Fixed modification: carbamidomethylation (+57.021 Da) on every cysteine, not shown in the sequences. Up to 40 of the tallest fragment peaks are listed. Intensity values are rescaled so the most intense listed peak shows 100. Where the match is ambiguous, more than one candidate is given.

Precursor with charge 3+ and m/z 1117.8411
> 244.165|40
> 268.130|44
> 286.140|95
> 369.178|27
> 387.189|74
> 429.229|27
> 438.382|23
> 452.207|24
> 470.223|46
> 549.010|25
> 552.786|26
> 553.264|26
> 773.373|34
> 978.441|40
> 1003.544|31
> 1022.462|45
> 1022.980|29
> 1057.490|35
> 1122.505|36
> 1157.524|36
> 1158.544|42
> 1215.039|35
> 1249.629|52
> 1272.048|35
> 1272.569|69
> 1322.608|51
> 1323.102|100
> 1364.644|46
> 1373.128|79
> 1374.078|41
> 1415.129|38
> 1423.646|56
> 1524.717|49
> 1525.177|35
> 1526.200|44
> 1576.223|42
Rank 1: TTTTTTTTNDAEASTSTSSENPNHKNAETNPK
Confidence: probable
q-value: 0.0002
Residues whose order the peaks leave open: A11-E12, A13-S14, T15-N21, P22-K25, N26-N30, P31-K32
Assignments: 244.165 y2 | 773.373 y7 | 387.189 y7^2 | 1249.629 y11 | 978.441 y18^2 | 1057.490 y20^2 | 1157.524 y22^2 | 1215.039 y23^2 | 1272.048 y24^2 | 1322.608 y25^2 | 1373.128 y26^2 | 1423.646 y27^2 | 1415.129 y27-17^2 | 286.140 b3-18 | 1374.078 b27-17^2 | 1323.102 y25^2 M+1

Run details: Recorded for this sample: organism: Plasmodium falciparum. Peptides were generated by digestion with trypsin. These are HCD spectra.